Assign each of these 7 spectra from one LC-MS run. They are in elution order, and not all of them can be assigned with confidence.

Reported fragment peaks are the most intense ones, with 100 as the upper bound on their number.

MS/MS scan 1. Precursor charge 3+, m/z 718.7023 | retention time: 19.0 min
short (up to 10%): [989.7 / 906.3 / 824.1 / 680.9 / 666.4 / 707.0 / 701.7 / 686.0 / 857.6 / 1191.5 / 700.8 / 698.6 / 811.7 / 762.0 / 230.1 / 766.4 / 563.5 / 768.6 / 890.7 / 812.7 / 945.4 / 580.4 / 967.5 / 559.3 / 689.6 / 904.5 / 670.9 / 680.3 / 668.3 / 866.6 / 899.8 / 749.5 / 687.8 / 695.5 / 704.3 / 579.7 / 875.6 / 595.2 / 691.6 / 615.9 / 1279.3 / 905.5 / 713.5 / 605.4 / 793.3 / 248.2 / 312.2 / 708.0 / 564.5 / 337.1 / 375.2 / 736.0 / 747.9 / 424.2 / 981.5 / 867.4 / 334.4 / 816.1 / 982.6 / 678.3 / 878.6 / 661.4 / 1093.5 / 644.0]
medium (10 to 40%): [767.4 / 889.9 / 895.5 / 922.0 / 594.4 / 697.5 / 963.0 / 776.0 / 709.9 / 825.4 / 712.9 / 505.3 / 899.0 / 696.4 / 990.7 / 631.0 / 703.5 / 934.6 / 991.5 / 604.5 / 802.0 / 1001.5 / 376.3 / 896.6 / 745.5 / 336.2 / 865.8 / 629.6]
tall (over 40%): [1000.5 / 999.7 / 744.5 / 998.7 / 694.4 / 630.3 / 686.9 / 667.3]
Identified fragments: none
Top hit: no reliable match
Measured neutral mass: 2153.085 Da

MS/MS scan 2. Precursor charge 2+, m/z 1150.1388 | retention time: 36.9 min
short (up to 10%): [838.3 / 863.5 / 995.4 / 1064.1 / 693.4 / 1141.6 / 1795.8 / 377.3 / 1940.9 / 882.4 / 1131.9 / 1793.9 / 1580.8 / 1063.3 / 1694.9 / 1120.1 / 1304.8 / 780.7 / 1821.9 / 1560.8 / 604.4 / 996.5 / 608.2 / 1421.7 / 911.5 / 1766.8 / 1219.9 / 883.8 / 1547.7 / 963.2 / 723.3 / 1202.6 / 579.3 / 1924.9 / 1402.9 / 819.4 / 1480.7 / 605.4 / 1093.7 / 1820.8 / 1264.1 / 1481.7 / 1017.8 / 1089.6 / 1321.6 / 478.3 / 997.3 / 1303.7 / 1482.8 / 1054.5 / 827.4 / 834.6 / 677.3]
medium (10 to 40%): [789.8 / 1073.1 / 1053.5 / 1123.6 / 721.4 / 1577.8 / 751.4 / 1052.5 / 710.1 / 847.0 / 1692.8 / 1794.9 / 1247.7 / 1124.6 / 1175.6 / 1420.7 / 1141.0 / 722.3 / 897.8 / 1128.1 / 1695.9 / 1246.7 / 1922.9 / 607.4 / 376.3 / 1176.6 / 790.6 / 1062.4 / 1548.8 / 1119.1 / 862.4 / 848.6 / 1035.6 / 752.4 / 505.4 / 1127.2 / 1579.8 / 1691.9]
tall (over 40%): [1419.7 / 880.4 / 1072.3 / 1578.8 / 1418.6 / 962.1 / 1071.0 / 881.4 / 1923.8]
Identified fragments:
mz,ion
376.3,y_1
478.3,b_2
505.4,y_2
579.3,a_3
604.4,y_3
607.4,b_3
608.2,b_3 M+1
722.3,b_4
723.3,b_4 M+1
751.4,y_4
752.4,y_4 M+1
789.8,y_10++
819.4,b_5
847.0,y_11++
848.6,b_11++
862.4,y_5-H2O
880.4,y_5
881.4,y_5 M+1
911.5,y_12++
962.1,y_13++
995.4,y_6
996.5,y_6 M+1
1052.5,y_7
1123.6,y_8
1124.6,y_8 M+1
1141.0,precursor-H2O++
1176.6,b_6
1247.7,b_7
1304.8,b_8
1419.7,b_9
1420.7,b_9 M+1
1480.7,y_9
1481.7,y_9 M+1
1548.8,b_10
1560.8,y_10-NH3
1577.8,y_10
1692.8,y_11
1695.9,b_11
1766.8,a_12
1794.9,b_12
1795.8,b_12 M+1
1821.9,y_12
1922.9,y_13
1923.8,b_13
1924.9,b_13 M+1
Top hit: (+229.16)-FTEN(+0.98)PK(+229.16)AGDEFVEK(+229.16) [75%]; else (+229.16)-FTENPK(+229.16)AGDEFVEK(+229.16) with an M+1 precursor [15%]
Measured neutral mass: 2298.263 Da

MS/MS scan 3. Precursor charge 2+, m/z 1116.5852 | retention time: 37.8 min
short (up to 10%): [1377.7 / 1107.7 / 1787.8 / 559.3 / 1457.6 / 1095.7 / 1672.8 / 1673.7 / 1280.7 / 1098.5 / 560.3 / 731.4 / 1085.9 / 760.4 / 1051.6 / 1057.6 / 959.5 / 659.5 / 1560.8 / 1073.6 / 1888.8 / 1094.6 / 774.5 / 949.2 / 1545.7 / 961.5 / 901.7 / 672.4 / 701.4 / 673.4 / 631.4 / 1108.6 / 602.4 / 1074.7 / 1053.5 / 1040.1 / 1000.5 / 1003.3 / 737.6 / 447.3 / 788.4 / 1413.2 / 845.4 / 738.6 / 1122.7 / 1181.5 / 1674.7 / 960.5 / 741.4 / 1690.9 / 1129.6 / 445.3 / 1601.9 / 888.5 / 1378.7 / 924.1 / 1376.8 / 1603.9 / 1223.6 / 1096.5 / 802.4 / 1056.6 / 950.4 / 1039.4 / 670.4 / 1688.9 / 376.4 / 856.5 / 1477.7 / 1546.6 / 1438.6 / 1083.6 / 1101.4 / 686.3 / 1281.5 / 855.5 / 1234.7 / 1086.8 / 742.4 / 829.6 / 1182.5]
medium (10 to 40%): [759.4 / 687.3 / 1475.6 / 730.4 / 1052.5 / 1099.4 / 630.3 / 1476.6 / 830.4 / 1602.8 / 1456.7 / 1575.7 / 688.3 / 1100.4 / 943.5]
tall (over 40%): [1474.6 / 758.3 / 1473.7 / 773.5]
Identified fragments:
mz,ion
445.3,b_2
559.3,b_3
602.4,a_4
630.3,b_4
631.4,b_4 M+1
670.4,b_5-NH3
672.4,y_6
687.3,b_5
688.3,b_5 M+1
730.4,a_6
758.3,b_6
773.5,y_15++
855.5,b_7
888.5,y_8
1051.6,y_9
1107.7,precursor-H2O++
1122.7,y_10
1181.5,b_11
1182.5,b_11 M+1
1223.6,y_11
1280.7,y_12
1281.5,y_12 M+1
1377.7,y_13
1378.7,y_13 M+1
1456.7,b_13-NH3 or y_14-H2O
1473.7,b_13
1474.6,y_14
1475.6,y_14 M+1
1545.7,y_15
1546.6,y_15 M+1
1560.8,b_14
1602.8,y_16
1603.9,y_16 M+1
1787.8,y_18
Top hit: (+229.16)-NTNAGAPPGTAYQ(+0.98)SPLSLSR [99%]
Intensity explained: 56%
Measured neutral mass: 2231.156 Da
Residues whose order the peaks leave open: N1-T2, P15-R20

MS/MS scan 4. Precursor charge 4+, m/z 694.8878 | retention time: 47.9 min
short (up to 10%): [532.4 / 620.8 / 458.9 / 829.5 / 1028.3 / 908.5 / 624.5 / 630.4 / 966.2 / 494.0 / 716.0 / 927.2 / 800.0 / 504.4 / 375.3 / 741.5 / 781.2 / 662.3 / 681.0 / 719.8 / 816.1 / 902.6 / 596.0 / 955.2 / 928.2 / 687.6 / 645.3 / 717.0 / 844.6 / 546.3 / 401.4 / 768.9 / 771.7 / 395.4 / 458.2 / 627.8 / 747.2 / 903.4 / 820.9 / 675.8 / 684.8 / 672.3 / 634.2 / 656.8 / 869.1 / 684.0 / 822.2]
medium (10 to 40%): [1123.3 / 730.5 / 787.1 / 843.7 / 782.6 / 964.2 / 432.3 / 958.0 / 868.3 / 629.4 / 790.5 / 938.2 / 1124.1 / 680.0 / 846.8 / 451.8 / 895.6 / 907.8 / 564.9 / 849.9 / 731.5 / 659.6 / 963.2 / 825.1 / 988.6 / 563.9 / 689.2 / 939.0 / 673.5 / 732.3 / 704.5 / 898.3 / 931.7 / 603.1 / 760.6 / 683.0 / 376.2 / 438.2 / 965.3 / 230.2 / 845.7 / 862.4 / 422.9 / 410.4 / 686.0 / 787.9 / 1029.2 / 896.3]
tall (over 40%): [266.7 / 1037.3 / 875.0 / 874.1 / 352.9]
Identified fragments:
mz,ion
266.7,y_2++
352.9,y_4++
395.4,b_3++
410.4,y_5++
432.3,b_2
451.8,b_4++
532.4,y_2
546.3,y_8++
564.9,b_6++
603.1,y_9++
629.4,b_7++ or y_3-H2O
659.6,y_10++
704.5,y_4
730.5,b_9++
760.6,y_12++
782.6,y_17+++
787.1,b_10++
825.1,y_13++
843.7,b_11++
902.6,b_4
907.8,b_12++
938.2,y_15++
1037.3,b_15++
1123.3,b_17++
Top hit: (+229.16)-SDK(+229.16)LPEEMALLQGSN(+0.98)GDK(+229.16)R [98%]
Intensity explained: 42%
Measured neutral mass: 2775.522 Da
Residues whose order the peaks leave open: S1-D2, P5-E6, M8-A9, G13-S14, G16-D17, K18-R19

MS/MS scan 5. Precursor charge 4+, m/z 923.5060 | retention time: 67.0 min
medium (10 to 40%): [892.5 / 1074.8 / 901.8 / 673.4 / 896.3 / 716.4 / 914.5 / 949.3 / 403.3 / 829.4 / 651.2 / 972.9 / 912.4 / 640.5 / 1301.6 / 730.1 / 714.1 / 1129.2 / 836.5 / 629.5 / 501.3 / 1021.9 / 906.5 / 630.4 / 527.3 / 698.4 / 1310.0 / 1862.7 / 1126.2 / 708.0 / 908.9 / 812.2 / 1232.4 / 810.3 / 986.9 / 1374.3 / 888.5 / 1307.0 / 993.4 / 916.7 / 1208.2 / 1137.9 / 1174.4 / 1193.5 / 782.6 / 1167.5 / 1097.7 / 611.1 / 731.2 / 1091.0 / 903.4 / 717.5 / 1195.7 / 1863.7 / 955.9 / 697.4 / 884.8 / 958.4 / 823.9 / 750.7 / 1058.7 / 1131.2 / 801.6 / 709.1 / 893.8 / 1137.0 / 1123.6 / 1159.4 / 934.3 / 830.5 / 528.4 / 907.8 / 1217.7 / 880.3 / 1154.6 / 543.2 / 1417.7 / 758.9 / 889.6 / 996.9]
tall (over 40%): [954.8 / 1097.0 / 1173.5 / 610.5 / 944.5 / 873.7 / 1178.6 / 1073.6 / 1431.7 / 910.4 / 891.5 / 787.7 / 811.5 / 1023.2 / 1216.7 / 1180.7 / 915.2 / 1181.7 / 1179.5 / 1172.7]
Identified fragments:
mz,ion
403.3,y_3
501.3,b_3
629.5,b_4
698.4,b_5-H2O
708.0,y_10++
716.4,b_5
717.5,b_5 M+1
758.9,y_16+++
811.5,y_18+++ or b_6-H2O
823.9,b_13++
829.4,b_6
830.5,b_6 M+1
873.7,y_19+++
915.2,y_12++
944.5,b_7
954.8,y_21+++
972.9,y_13++
1021.9,y_23+++
1023.2,y_14++
1073.6,b_8 or y_15++
1097.0,b_24+++
1137.9,y_16++
1195.7,b_18++
1216.7,y_18++
1301.6,y_9
1310.0,y_19++
1374.3,y_20++
1417.7,b_11
1431.7,y_21++
1862.7,b_15
1863.7,b_15 M+1
Top hit: (+229.16)-SALQSIN(+0.98)EWASQTTDGK(+229.16)LPEVTK(+229.16)DVER [98%]
Intensity explained: 39%
Measured neutral mass: 3689.995 Da
Residues whose order the peaks leave open: S1-L3, A10-S11, Q12-T13, G16-K17, P19-D24, V25-R27

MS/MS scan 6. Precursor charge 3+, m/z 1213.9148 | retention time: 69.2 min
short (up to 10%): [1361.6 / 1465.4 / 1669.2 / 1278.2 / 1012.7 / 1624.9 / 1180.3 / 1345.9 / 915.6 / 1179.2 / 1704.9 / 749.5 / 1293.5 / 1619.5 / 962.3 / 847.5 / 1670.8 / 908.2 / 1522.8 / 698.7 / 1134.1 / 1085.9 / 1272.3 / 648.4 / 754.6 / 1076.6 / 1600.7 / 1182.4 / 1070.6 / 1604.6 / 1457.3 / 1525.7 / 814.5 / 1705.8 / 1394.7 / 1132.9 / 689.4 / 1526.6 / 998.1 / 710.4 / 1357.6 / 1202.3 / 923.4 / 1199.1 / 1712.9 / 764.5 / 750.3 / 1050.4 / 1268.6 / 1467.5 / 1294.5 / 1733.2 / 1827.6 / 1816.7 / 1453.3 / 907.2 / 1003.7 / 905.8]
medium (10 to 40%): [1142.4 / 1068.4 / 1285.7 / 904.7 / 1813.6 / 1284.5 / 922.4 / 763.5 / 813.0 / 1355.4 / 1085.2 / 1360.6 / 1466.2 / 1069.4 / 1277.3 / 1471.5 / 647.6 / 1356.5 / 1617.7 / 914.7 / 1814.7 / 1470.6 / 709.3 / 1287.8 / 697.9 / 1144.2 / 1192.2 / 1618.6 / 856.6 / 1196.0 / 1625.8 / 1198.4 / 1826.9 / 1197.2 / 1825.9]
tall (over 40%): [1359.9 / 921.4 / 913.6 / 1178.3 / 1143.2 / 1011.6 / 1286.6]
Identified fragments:
mz,ion
647.6,b_8++
697.9,b_9++
709.3,y_6
710.4,y_6 M+1
763.5,b_10++
813.0,b_11++
856.6,b_12++
907.2,y_16++
913.6,b_13++
921.4,y_8
922.4,y_8 M+1
1011.6,b_15++
1050.4,y_9-H2O
1068.4,y_9
1069.4,y_9 M+1
1143.2,b_17++
1178.3,b_18++ or b_7
1284.5,y_11
1286.6,b_20++
1293.5,b_8
1294.5,b_8 M+1
1355.4,y_12
1356.5,y_12 M+1
1359.9,b_21++
1394.7,b_9
1466.2,b_23++
1470.6,y_13
1525.7,b_10
1526.6,b_10 M+1
1604.6,b_25++
1617.7,y_14
1618.6,y_14 M+1
1624.9,b_11
1669.2,b_26++
1704.9,b_27++
1733.2,b_28++
1813.6,y_16
1814.7,y_16 M+1
Top hit: (+229.16)-K(+229.16)GSQMSTDTMVSN(+0.98)PVFDASEFPDNYEAGR [50%]; else (+229.16)-K(+229.16)GSQMSTDTMVSNPVFDASEFPDNYEAGR with an M+1 precursor [40%]
Measured neutral mass: 3638.723 Da

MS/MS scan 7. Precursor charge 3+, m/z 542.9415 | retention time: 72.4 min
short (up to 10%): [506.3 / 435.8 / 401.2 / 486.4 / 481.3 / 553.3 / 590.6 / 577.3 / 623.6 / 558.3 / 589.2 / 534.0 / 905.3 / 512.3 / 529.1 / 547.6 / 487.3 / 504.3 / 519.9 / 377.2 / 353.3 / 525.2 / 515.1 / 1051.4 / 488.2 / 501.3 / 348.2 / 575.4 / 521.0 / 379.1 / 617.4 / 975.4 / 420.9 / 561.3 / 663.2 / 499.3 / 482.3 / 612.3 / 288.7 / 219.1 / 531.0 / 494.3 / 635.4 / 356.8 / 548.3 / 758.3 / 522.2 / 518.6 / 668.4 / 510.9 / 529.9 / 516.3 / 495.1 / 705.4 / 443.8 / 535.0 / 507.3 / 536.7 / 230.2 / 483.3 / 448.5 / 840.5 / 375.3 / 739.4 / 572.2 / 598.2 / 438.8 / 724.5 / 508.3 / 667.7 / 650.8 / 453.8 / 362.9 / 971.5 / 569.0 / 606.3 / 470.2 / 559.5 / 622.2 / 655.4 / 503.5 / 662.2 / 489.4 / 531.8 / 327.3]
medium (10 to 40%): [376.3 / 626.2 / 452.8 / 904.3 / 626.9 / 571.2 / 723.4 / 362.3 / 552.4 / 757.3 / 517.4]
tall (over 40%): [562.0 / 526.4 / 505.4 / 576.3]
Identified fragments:
mz,ion
288.7,y_3++
362.3,y_4++
376.3,y_1
377.2,y_1 M+1
401.2,b_3
435.8,y_5++
452.8,b_8++
505.4,y_2
506.3,y_2 M+1
517.4,b_9-H2O++
519.9,y_7++
526.4,b_9++
558.3,y_3-H2O
559.5,y_3-H2O M+1
562.0,b_10++
571.2,b_5-H2O
572.2,b_5-H2O M+1
576.3,y_3
577.3,y_3 M+1
589.2,b_5
626.2,b_11++
723.4,y_4
724.5,y_4 M+1
757.3,b_7
758.3,b_7 M+1
904.3,b_8
905.3,b_8 M+1
1051.4,b_9
Top hit: C(+125.05)ATSTPAFFAEK(+229.16) [99%]
Intensity explained: 74%
Measured neutral mass: 1625.803 Da
Residues whose order the peaks leave open: C1-T3, S4-T5, P6-A7

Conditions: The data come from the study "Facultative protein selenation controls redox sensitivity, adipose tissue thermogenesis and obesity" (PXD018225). The sample originates from Mus musculus. Protein digestion was performed with trypsin. Instrument: LTQ Orbitrap Velos; fragmentation: CID. Low-resolution MS/MS; allow 0.5 m/z on fragment masses.